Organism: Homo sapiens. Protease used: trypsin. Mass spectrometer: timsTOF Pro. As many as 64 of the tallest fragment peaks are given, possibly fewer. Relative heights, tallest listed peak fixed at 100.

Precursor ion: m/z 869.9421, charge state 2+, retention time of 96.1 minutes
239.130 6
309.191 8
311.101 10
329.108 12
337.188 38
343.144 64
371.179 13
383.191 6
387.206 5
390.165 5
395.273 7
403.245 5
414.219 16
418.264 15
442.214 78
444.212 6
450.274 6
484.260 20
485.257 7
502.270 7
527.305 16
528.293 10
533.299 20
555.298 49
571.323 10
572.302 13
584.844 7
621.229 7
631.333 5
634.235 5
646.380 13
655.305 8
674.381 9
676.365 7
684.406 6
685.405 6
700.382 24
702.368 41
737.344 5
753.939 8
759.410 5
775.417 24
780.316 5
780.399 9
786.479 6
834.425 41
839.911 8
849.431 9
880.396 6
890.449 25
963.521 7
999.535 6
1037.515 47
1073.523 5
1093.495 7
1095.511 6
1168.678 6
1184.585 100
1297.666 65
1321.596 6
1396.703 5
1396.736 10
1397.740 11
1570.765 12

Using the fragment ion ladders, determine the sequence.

The precursor m/z of 869.9421 at charge 2+ translates to a neutral mass of 1737.870 Da.

From a start of water plus a proton (19.018), the y ions read from the C-terminal end:
y 418.264: +399.246 = a gap (residues unknown)
y 533.299: +115.035 = D
y 646.380: +113.081 = L/I
y 775.417: +129.037 = E
y 890.449: +115.032 = D
y 1037.515: +147.066 = F
y 1184.585: +147.070 = F
y 1297.666: +113.081 = L/I
y 1396.736: +99.070 = V
y 1570.765: +174.029 = C(+71.04)
Mass difference, last y ion to MH+: 168.11 = a gap (residues unknown)

b series from the N-terminal end, starting value H+ (1.007):
b 343.144: +342.137 = a gap (residues unknown)
b 442.214: +99.070 = V
b 555.298: +113.084 = L/I
b 702.368: +147.070 = F
b 849.431: +147.063 = F
b 1093.495: +244.064 = possibly D + E
b 1321.596: +228.101 = possibly D + L/I, or E + V, or M + P, or N + N
Step from the last b ion to MH+ less water: 399.27 = a gap (residues unknown)

Combined: {168.11}C[Propionamide]VLFFDELD{399.246}. These steps give only the mass of each gap. Read L as L or I.

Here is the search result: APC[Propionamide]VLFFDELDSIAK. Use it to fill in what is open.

Gap 168.11 -> AP (168.090)
Gap 399.246 -> SIAK (399.248)
Peptide mass: 1737.865 Da (calculated).

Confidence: very strong, 99%
Ions assigned: 418.264 -> y4 | 533.299 -> y5 | 646.380 -> y6 | 775.417 -> y7 | 890.449 -> y8 | 1037.515 -> y9 | 1184.585 -> y10 | 1297.666 -> y11 | 1396.736 -> y12 | 1570.765 -> y13 | 834.425 -> y14(2+) | 343.144 -> b3 | 442.214 -> b4 | 555.298 -> b5 | 702.368 -> b6 | 849.431 -> b7 | 1093.495 -> b9 | 1321.596 -> b11 | 414.219 -> a4 | 527.305 -> a5 | 387.206 -> internal C[Propionamide]VL | 484.260 -> internal PC[Propionamide]VL | 1397.740 -> y12 iso1